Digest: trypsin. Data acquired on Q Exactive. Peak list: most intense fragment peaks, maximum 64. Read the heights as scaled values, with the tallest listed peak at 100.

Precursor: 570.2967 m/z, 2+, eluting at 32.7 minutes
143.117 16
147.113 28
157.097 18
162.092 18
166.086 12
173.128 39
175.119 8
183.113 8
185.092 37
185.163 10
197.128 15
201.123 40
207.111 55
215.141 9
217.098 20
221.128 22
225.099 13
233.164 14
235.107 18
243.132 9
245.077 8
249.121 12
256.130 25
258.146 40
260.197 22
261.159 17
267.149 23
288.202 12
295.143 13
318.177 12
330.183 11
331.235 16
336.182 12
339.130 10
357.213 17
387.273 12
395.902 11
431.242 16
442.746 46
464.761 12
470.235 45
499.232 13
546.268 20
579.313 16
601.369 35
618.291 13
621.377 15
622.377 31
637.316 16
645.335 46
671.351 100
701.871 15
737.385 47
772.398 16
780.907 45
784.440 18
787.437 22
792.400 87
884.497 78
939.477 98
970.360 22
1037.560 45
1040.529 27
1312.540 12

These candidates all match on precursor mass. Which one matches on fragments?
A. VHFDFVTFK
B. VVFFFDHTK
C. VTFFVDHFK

Chosen: C (VTFFVDHFK).

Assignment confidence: 99%
Ion assignments: 147.113 -> y1, 173.128 -> a2, 183.113 -> b2-H2O, 201.123 -> b2, 330.183 -> b3-H2O, 431.242 -> y3, 470.235 -> y7²⁺, 499.232 -> int(FVDH), 546.268 -> y4, 645.335 -> y5, 792.400 -> y6, 939.477 -> y7, 1040.529 -> y8